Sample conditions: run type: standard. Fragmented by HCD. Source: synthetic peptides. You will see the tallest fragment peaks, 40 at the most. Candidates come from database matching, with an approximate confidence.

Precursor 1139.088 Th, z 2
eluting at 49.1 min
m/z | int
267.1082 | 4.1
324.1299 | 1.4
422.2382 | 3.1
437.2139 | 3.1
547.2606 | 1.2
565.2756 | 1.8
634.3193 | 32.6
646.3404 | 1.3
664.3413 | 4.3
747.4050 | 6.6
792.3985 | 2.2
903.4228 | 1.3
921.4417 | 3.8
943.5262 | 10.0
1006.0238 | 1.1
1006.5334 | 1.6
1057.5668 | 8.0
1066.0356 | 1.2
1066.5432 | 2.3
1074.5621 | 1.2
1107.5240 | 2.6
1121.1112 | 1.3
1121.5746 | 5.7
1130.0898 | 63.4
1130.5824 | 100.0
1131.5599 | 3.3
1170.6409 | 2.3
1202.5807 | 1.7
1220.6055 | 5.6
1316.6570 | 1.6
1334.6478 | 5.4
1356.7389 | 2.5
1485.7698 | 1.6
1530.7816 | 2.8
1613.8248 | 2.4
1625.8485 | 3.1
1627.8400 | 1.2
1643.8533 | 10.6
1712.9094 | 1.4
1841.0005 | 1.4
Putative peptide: EHGIQVQEWINPVLPDFQK 0.99
Modifications: none
Calculated monoisotopic mass: 2276.1590 Da
Neutral mass: 2276.161 Da
Stretches of unproven order: P12-V13, P15-D16, F17-Q18
Fragment annotation: 267.1082 -> b2+, 324.1299 -> b3+, 422.2382 -> y3+, 437.2139 -> b4+, 547.2606 -> b5-H2O+, 565.2756 -> b5+, 634.3193 -> y5+, 646.3404 -> b6-H2O+, 664.3413 -> b6+, 747.4050 -> y6+, 792.3985 -> b7+, 903.4228 -> b8-H2O+, 921.4417 -> b8+, 943.5262 -> y8+, 1006.0238 -> y17++, 1006.5334 -> y17++ isotope, 1057.5668 -> y9+, 1066.0356 -> b18++, 1066.5432 -> b18++ isotope, 1074.5621 -> y18++, 1107.5240 -> b9+, 1130.0898 -> parent-H2O++, 1130.5824 -> parent-NH3++, 1170.6409 -> y10+, 1202.5807 -> b10-H2O+, 1220.6055 -> b10+, 1334.6478 -> b11+, 1356.7389 -> y11+, 1485.7698 -> y12+, 1530.7816 -> b13+, 1613.8248 -> y13+, 1625.8485 -> b14-H2O+, 1643.8533 -> b14+, 1712.9094 -> y14+